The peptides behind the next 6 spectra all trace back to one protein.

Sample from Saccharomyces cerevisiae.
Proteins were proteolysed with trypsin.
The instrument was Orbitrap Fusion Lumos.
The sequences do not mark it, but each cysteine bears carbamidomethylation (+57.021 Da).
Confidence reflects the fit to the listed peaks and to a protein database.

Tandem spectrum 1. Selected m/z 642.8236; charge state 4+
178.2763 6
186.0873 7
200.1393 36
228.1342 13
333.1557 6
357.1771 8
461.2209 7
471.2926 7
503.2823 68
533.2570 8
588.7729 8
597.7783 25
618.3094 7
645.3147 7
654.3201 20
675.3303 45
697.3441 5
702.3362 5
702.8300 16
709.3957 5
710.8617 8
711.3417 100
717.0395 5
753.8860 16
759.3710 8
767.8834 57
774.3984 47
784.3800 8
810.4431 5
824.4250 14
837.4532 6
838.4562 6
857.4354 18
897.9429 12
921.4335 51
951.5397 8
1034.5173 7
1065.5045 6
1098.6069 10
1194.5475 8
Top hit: NLEN[Deamidated]GSHLRGDINILM[Oxidation]VGDPSTAK 0.85
Annotation:
178.2763 6 ?
186.0873 7 ?
200.1393 36 a2
228.1342 13 b2
333.1557 6 ?
357.1771 8 b3
461.2209 7 y9²⁺
471.2926 7 ?
503.2823 68 y5
533.2570 8 ?
588.7729 8 b11-H2O²⁺
597.7783 25 b11²⁺
618.3094 7 y6
645.3147 7 b12-H2O²⁺
654.3201 20 b12²⁺
675.3303 45 y7
697.3441 5 ?
702.3362 5 b13-H2O²⁺
702.8300 16 b13-NH3²⁺
709.3957 5 ?
710.8617 8 ?
711.3417 100 b13²⁺
717.0395 5 ?
753.8860 16 ?
759.3710 8 b14-NH3²⁺
767.8834 57 b14²⁺
774.3984 47 y8
784.3800 8 b22³⁺
810.4431 5 ?
824.4250 14 b15²⁺
837.4532 6 ?
838.4562 6 ?
857.4354 18 y9-CH4SO
897.9429 12 b16²⁺
921.4335 51 y9
951.5397 8 ?
1034.5173 7 y10
1065.5045 6 ?
1098.6069 10 ?
1194.5475 8 b11

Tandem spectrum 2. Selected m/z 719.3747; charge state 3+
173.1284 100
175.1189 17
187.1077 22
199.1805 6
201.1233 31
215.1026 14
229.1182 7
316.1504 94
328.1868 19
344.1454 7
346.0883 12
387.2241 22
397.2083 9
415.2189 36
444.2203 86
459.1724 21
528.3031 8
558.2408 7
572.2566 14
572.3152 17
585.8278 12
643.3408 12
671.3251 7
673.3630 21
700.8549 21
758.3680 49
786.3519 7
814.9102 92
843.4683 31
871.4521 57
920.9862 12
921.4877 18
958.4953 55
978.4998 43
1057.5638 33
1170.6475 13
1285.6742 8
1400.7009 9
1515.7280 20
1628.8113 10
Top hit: SIDVILDDDLVDK[Acetyl]TKPGDR 0.90
Annotation:
173.1284 100 a2
175.1189 17 y1
187.1077 22 int. DV-CO
199.1805 6 ?
201.1233 31 b2
215.1026 14 int. DV
229.1182 7 int. ID
316.1504 94 b3
328.1868 19 int. IDV
344.1454 7 int. LDD
346.0883 12 int. DDD
387.2241 22 a4
397.2083 9 b4-H2O
415.2189 36 b4
444.2203 86 y4
459.1724 21 int. LDDD
528.3031 8 b5
558.2408 7 ?
572.2566 14 ?
572.3152 17 y5
585.8278 12 y10²⁺
643.3408 12 y11²⁺
671.3251 7 ?
673.3630 21 y6
700.8549 21 y12²⁺
758.3680 49 y13²⁺
786.3519 7 ?
814.9102 92 y14²⁺
843.4683 31 y7
871.4521 57 ?
920.9862 12 y16²⁺
921.4877 18 y16²⁺+i
958.4953 55 y8
978.4998 43 y17²⁺
1057.5638 33 y9
1170.6475 13 y10
1285.6742 8 y11
1400.7009 9 y12
1515.7280 20 y13
1628.8113 10 y14

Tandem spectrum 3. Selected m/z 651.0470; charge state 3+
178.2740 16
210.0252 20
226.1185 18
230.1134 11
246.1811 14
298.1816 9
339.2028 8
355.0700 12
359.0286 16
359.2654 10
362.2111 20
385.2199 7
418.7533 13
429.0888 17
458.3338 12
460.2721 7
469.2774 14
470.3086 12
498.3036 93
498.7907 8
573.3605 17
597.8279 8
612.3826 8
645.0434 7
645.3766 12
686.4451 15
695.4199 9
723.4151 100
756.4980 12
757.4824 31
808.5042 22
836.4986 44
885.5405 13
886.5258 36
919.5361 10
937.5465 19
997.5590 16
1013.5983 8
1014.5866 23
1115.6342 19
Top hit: ERVIPQLTQEAIN[Deamidated]VIVK 0.99
Annotation:
178.2740 16 ?
210.0252 20 ?
226.1185 18 int. PQ
230.1134 11 int. TQ
246.1811 14 y2
298.1816 9 b5²⁺
339.2028 8 int. IPQ
355.0700 12 ?
359.0286 16 ?
359.2654 10 y3
362.2111 20 b6²⁺
385.2199 7 b3
418.7533 13 b7²⁺
429.0888 17 ?
458.3338 12 y4
460.2721 7 b8-H2O²⁺
469.2774 14 b8²⁺
470.3086 12 a4
498.3036 93 b4
498.7907 8 y9-H2O²⁺
573.3605 17 y5
597.8279 8 b10²⁺
612.3826 8 ?
645.0434 7 precursor-H2O³⁺
645.3766 12 precursor-NH3³⁺
686.4451 15 y6
695.4199 9 a6
723.4151 100 b6
756.4980 12 ?
757.4824 31 y7
808.5042 22 a7
836.4986 44 b7
885.5405 13 ?
886.5258 36 y8
919.5361 10 b8-H2O
937.5465 19 b8
997.5590 16 y9-NH3
1013.5983 8 ?
1014.5866 23 y9
1115.6342 19 y10

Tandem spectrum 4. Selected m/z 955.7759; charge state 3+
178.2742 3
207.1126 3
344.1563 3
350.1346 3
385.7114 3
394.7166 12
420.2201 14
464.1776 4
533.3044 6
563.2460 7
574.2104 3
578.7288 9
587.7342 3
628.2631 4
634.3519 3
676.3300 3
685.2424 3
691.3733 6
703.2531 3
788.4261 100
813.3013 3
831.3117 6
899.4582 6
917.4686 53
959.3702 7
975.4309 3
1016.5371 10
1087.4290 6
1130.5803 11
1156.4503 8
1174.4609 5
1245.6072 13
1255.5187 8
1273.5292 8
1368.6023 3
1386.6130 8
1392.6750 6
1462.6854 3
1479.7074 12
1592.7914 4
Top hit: SAGQDDEQQQSVISFDNVEPGTISTGR 0.99
Annotation:
178.2742 3 ?
207.1126 3 ?
344.1563 3 b4
350.1346 3 int. SFD
385.7114 3 y8-H2O²⁺
394.7166 12 y8²⁺
420.2201 14 y4
464.1776 4 int. SFDN
533.3044 6 y5
563.2460 7 ?
574.2104 3 b6
578.7288 9 ?
587.7342 3 ?
628.2631 4 ?
634.3519 3 y6
676.3300 3 ?
685.2424 3 b7-H2O
691.3733 6 y7
703.2531 3 b7
788.4261 100 y8
813.3013 3 b8-H2O
831.3117 6 b8
899.4582 6 y9-H2O
917.4686 53 y9
959.3702 7 b9
975.4309 3 ?
1016.5371 10 y10
1087.4290 6 b10
1130.5803 11 y11
1156.4503 8 b11-H2O
1174.4609 5 b11
1245.6072 13 y12
1255.5187 8 b12-H2O
1273.5292 8 b12
1368.6023 3 b13-H2O
1386.6130 8 b13
1392.6750 6 y13
1462.6854 3 y14-NH3
1479.7074 12 y14
1592.7914 4 y15

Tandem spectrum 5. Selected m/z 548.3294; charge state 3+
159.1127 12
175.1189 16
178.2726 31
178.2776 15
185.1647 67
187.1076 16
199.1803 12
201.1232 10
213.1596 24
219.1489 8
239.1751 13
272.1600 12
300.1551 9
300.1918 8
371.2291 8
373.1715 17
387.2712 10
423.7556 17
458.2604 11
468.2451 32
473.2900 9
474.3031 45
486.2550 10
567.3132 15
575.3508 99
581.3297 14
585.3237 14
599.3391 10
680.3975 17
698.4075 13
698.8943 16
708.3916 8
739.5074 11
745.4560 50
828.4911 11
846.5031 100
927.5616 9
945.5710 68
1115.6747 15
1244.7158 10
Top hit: LVSVEGIVTK[Acetyl]TSLVR 0.99
Annotation:
159.1127 12 int. VS-CO
175.1189 16 y1
178.2726 31 ?
178.2776 15 ?
185.1647 67 a2
187.1076 16 int. VS
199.1803 12 ?
201.1232 10 int. VT
213.1596 24 b2
219.1489 8 ?
239.1751 13 ?
272.1600 12 int. TK[Acetyl]
300.1551 9 int. EGI
300.1918 8 b3
371.2291 8 int. VTK[Acetyl]
373.1715 17 int. SVEG
387.2712 10 y3
423.7556 17 y7²⁺
458.2604 11 ?
468.2451 32 ?
473.2900 9 y8²⁺
474.3031 45 y4
486.2550 10 ?
567.3132 15 b6-H2O
575.3508 99 y5
581.3297 14 ?
585.3237 14 b6
599.3391 10 ?
680.3975 17 b7-H2O
698.4075 13 b7
698.8943 16 ?
708.3916 8 ?
739.5074 11 ?
745.4560 50 y6
828.4911 11 y7-H2O
846.5031 100 y7
927.5616 9 y8-H2O
945.5710 68 y8
1115.6747 15 y10
1244.7158 10 y11

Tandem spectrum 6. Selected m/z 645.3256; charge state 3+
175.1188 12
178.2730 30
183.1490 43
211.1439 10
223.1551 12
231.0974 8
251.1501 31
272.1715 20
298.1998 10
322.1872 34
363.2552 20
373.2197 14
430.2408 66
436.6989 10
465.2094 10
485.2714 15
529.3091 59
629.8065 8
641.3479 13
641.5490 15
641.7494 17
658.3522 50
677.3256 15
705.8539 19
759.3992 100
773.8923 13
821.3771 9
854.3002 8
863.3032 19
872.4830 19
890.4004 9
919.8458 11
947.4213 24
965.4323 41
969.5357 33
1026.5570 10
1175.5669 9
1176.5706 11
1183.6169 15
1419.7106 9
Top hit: LHAPEEGSSGPLTEVGTPR 0.99
Annotation:
175.1188 12 y1
178.2730 30 ?
183.1490 43 int. PL-CO
211.1439 10 int. PL
223.1551 12 a2
231.0974 8 int. TE
251.1501 31 b2
272.1715 20 y2
298.1998 10 ?
322.1872 34 b3
363.2552 20 ?
373.2197 14 y3
430.2408 66 y4
436.6989 10 ?
465.2094 10 ?
485.2714 15 y9²⁺
529.3091 59 y5
629.8065 8 b13-H2O²⁺
641.3479 13 ?
641.5490 15 ?
641.7494 17 ?
658.3522 50 y6
677.3256 15 b6
705.8539 19 ?
759.3992 100 y7
773.8923 13 ?
821.3771 9 b8
854.3002 8 ?
863.3032 19 ?
872.4830 19 y8
890.4004 9 b9-H2O
919.8458 11 ?
947.4213 24 b10-H2O
965.4323 41 b10
969.5357 33 y9
1026.5570 10 y10
1175.5669 9 b12
1176.5706 11 b12+i
1183.6169 15 ?
1419.7106 9 ?

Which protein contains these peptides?
DNA replication licensing factor MCM3 (MCM3, P24279).

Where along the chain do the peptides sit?
LVSVEGIVTKTSLVR (179-193), SIDVILDDDLVDKTKPGDR (273-291), NLENGSHLRGDINILMVGDPSTAK (392-415), ERVIPQLTQEAINVIVK (665-681), LHAPEEGSSGPLTEVGTPR (852-870), SAGQDDEQQQSVISFDNVEPGTISTGR (876-902).

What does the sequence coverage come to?
Coverage by residue: 121 of 971 (12%).